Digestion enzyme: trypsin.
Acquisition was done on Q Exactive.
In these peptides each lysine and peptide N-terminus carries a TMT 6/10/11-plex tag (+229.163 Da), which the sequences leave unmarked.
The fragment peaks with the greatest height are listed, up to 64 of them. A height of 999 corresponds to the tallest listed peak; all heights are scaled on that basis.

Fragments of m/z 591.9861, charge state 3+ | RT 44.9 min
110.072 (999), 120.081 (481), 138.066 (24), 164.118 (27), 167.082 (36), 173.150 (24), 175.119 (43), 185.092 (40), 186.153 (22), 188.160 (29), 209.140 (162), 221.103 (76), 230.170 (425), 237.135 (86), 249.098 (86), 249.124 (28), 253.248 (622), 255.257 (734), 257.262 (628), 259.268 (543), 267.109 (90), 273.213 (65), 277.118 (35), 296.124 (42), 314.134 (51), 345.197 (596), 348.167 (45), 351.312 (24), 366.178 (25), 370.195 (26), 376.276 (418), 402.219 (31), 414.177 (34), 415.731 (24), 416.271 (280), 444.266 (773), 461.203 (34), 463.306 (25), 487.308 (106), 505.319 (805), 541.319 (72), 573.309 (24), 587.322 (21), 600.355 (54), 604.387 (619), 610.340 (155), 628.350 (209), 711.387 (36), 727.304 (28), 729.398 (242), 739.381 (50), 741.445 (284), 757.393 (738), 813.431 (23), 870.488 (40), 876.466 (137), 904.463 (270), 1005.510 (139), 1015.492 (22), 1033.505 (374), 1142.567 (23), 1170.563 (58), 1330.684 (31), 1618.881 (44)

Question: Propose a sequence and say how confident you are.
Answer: DVPSEFEHVEK
ID confidence: 0.99

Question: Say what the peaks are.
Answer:
- imm(H), 110.072
- imm(F), 120.081
- internal PS-H2O, 167.082
- internal PS, 185.092
- internal HV-CO, 209.140
- whole tag, 230.170
- internal HV, 237.135
- internal EH-H2O, 249.098
- internal EF-CO, 249.124
- internal EH, 267.109
- internal EF, 277.118
- internal PSE-H2O, 296.124
- internal PSE, 314.134
- b(1), 345.197
- internal EHV-H2O, 348.167
- internal EHV, 366.178
- y(1), 376.276
- internal FEH, 414.177
- a(2), 416.271
- b(2), 444.266
- internal PSEF, 461.203
- y(2)-H2O, 487.308
- y(2), 505.319
- b(3), 541.319
- a(4), 600.355
- y(3), 604.387
- b(4)-H2O, 610.340
- b(4), 628.350
- internal PSEFEH, 727.304
- a(5), 729.398
- b(5)-H2O, 739.381
- y(4), 741.445
- b(5), 757.393
- y(5), 870.488
- a(6), 876.466
- b(6), 904.463
- a(7), 1005.510
- b(7)-H2O, 1015.492
- b(7), 1033.505
- a(8), 1142.567
- b(8), 1170.563
- y(9), 1330.684

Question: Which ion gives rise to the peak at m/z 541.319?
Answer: m/z 541.319 represents b(3), namely the first 3 residues (DVP), charge 1+.

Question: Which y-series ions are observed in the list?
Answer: y1, y2, y3, y4, y5 and y9.

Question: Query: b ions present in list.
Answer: b1, b2, b3, b4, b5, b6, b7 and b8.

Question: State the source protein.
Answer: Ferritin-1, chloroplastic (P19975, Pisum sativum), residues 158 to 168; the same sequence is also encoded elsewhere (other genes: 1).